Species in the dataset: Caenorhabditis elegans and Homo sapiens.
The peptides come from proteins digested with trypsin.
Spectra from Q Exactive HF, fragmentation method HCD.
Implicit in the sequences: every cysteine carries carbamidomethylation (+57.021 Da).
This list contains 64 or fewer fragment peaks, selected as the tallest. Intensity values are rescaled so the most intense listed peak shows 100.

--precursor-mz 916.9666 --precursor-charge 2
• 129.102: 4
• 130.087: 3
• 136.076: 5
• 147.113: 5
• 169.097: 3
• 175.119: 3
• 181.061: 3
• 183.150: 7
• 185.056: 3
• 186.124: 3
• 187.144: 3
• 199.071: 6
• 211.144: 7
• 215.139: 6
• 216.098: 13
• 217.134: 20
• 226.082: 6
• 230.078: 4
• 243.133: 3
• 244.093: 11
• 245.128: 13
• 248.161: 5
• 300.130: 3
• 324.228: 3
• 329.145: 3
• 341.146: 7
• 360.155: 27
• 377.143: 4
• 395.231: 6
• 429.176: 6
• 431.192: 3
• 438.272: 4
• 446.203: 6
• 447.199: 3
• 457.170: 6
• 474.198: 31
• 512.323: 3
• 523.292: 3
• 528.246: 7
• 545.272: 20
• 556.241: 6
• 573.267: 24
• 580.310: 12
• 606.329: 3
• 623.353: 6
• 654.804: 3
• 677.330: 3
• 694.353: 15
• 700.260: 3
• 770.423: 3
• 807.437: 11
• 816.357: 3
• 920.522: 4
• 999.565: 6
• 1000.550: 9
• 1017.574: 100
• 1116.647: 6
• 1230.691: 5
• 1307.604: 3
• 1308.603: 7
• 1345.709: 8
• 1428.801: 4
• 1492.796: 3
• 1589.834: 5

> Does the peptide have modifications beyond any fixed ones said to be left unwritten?
Nope.

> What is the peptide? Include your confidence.
NEPFDNVPLLNGQFTK
Confidence in the match: 0.99

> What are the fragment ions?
[(147.113, "y1"), (248.161, "y2"), (395.231, "y3"), (523.292, "y4"), (580.310, "y5"), (694.353, "y6"), (807.437, "y7"), (920.522, "y8"), (1017.574, "y9"), (1116.647, "y10"), (1230.691, "y11"), (1345.709, "y12"), (1589.834, "y14"), (244.093, "b2"), (341.146, "b3"), (816.357, "b7"), (129.102, "y1-H2O"), (130.087, "y1-NH3"), (677.330, "y6-NH3"), (999.565, "y9-H2O"), (1000.550, "y9-NH3"), (226.082, "b2-H2O"), (700.260, "b6-NH3"), (216.098, "a2"), (183.150, "internal PL-CO"), (211.144, "internal PL"), (217.134, "internal PF-CO"), (230.078, "internal DN"), (245.128, "internal PF"), (300.130, "internal NGQ"), (324.228, "internal PLL"), (329.145, "internal DNV"), (360.155, "internal PFD"), (438.272, "internal PLLN"), (447.199, "internal NGQF"), (474.198, "internal PFDN"), (573.267, "internal PFDNV"), (623.353, "internal PLLNGQ")]

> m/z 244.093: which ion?
The peak at m/z 244.093 comes from b2, that is, the first 2 residues (NE), charge 1+.

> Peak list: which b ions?
b2, b3 and b7.